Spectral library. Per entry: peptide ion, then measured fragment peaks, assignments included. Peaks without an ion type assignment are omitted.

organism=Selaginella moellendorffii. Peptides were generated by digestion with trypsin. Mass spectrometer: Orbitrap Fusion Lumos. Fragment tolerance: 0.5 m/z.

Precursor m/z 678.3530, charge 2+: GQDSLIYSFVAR
483.37: 7 <b5-H2O>
492.43: 19 <y4>
501.38: 22 <b5>
579.41: 53 <y5>
580.45: 9 <y5+i>
597.50: 38 <b6-NH3>
614.49: 33 <b6>
615.54: 7 <b6+i>
669.68: 46 <p-H2O^2>
742.61: 100 <y6>
743.55: 33 <y6+i>
760.58: 8 <b7-NH3>
777.61: 18 <b7>
778.52: 8 <b7+i>
855.68: 84 <y7>
856.69: 28 <y7+i>
864.61: 14 <b8>
968.84: 14 <y8>
1011.68: 9 <b9>
1055.89: 15 <y9>
1110.80: 8 <b10>
1170.82: 23 <y10>
1171.88: 11 <y10+i>
1181.79: 11 <b11>
Match confidence: 0.99

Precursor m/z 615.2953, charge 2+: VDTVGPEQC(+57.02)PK
298.20: 4 <b3-H2O>
316.21: 5 <b3>
397.27: 19 <b4-H2O>
415.29: 5 <b4>
472.28: 5 <b5>
508.55: 18 <y9^2>
606.60: 100 <p-H2O^2>
758.50: 25 <y6>
759.61: 10 <y6+i>
815.54: 80 <y7>
816.62: 40 <y7+i>
Match confidence: 0.98